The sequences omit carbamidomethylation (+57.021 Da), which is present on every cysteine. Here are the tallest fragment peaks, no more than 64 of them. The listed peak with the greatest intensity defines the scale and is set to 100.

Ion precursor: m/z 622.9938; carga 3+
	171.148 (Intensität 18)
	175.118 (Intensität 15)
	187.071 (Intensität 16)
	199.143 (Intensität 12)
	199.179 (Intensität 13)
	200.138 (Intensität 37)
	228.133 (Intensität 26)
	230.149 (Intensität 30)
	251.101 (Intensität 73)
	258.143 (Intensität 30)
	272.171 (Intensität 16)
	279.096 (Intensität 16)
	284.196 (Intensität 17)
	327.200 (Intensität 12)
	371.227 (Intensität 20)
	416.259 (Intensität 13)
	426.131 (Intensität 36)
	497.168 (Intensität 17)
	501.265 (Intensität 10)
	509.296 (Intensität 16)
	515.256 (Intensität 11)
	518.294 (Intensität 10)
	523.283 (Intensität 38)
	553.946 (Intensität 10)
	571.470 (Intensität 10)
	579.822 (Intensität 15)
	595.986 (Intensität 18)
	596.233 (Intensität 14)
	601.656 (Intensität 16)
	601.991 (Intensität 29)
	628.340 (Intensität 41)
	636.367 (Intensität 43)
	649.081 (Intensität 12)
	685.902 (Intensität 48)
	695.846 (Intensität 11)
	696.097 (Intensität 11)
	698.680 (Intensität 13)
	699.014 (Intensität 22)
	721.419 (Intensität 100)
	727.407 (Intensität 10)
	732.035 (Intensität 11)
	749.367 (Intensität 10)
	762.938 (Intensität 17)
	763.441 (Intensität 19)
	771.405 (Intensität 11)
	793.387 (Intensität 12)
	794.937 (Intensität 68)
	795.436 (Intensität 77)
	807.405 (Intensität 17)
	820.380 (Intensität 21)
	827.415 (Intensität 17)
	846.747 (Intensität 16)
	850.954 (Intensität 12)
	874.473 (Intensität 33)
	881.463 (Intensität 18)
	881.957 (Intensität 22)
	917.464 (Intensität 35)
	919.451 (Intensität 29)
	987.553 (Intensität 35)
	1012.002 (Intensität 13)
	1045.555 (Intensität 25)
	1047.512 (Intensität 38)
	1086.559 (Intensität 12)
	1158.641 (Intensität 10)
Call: DYM(ox)AVLIKDDGTLQLR
P(correct): 0.99
Calculated mass: 1865.9557 Da
Error: +2.1 ppm
Taxon: Homo sapiens
Order not fixed by the main ion series: D1-Y2, D9-L13, Q14-L15
Annotation: 175.118 y1; 416.259 y3; 917.464 y8; 1045.555 y9; 523.283 y9^2; 1158.641 y10; 579.822 y10^2; 636.367 y11^2; 685.902 y12^2; 721.419 y13^2; 794.937 y14^2; 279.096 b2; 426.131 b3; 497.168 b4; 596.233 b5; 762.938 y14-CH4SO^2; 1047.512 b9-H2O; 251.101 a2; 601.656 parent-CH4SO^3; 284.196 internal-AVL; 601.991 parent-CH4SO^3 isotope; 763.441 y14-CH4SO^2 isotope; 795.436 y14^2 isotope

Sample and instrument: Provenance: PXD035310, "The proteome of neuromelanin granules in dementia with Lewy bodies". Species: Homo sapiens. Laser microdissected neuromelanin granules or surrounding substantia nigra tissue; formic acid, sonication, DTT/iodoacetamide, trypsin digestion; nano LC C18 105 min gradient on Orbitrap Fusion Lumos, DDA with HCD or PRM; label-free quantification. Proteins were proteolysed with trypsin. Fragment spectra were generated by HCD and measured on Orbitrap Fusion Lumos.